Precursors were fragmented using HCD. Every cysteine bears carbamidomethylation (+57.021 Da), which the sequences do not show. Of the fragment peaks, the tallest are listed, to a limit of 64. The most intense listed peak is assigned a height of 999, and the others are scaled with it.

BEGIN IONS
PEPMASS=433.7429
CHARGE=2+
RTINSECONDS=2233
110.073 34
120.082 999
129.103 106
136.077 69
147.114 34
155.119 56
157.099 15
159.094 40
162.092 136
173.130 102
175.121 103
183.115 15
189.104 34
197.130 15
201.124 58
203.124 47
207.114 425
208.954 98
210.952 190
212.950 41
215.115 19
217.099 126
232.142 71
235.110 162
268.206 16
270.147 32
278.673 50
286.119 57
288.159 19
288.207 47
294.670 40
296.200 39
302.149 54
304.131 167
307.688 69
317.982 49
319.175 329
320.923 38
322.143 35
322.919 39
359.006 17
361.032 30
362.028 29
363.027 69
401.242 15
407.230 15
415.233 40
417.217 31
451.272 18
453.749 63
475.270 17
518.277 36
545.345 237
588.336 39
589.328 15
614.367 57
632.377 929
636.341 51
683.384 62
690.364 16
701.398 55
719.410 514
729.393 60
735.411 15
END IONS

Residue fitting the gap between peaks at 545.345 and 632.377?
The gap is 87.032, which matches serine (S), residue mass 87.032.

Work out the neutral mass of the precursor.
(m/z − 1.00728) × 2 = 865.471 Da.

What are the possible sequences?
FSSLLSGR
Posterior probability: 99%

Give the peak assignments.
| m/z | ion |
|---|---|
| 175.12 | y1 |
| 232.14 | y2 |
| 319.18 | y3 |
| 545.35 | y5 |
| 632.38 | y6 |
| 719.41 | y7 |
| 235.11 | b2 |
| 322.14 | b3 |
| 215.12 | y2-NH3 |
| 302.15 | y3-NH3 |
| 415.23 | y4-NH3 |
| 614.37 | y6-H2O |
| 307.69 | y6-H2O^2 |
| 701.40 | y7-H2O |
| 217.10 | b2-H2O |
| 304.13 | b3-H2O |
| 417.22 | b4-H2O |
| 207.11 | a2 |
| 173.13 | SL-CO internal |
| 183.12 | SL-H2O internal |
| 201.12 | SL internal |
| 270.15 | SSL-H2O internal |
| 288.16 | SSL internal |
| 401.24 | SSLL internal |
| 120.08 | imm. F |

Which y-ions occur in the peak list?
y1, y2, y3, y5, y6 and y7.

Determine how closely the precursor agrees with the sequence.
Computed m/z 433.7402, giving +6.3 ppm error.

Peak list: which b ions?
b2 and b3.

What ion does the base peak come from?
Assignment for m/z 120.082: imm. F, i.e. the immonium ion of phenylalanine.